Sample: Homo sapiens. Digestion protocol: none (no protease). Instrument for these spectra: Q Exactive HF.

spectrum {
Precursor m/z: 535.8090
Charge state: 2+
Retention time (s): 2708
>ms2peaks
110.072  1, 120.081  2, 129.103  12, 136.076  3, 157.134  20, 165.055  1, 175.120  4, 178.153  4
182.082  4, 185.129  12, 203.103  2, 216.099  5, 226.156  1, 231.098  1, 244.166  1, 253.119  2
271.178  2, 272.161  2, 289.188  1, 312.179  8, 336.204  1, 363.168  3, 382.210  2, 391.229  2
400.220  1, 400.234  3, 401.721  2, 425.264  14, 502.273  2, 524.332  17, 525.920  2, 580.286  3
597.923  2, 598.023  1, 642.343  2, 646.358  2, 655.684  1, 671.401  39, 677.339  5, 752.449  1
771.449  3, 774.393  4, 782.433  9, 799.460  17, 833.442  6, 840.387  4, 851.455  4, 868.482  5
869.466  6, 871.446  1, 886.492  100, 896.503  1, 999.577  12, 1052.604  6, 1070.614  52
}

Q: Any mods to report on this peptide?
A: None.

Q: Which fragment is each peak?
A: [(175.12, "y1 +R"), (312.18, "y2 +H"), (425.26, "y3 +I"), (524.33, "y4 +V"), (671.40, "y5 +F"), (336.20, "y5^2+"), (799.46, "y6 +Q"), (400.23, "y6^2+"), (886.49, "y7 +S"), (999.58, "y8 +L"), (185.13, "b2 +AL"), (272.16, "b3 +S"), (400.22, "b4 +Q"), (646.36, "b6 +FV"), (896.50, "b8 +IH"), (782.43, "y6-NH3"), (868.48, "y7-H2O"), (869.47, "y7-NH3"), (382.21, "b4-H2O"), (157.13, "a2"), (244.17, "a3"), (1070.61, "precursor"), (216.10, "int SQ"), (363.17, "int SQF"), (110.07, "H immonium"), (120.08, "F immonium")]

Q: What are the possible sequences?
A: ALSQFVIHR
Certainty: 99%

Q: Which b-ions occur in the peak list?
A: b2, b3, b4, b6 and b8.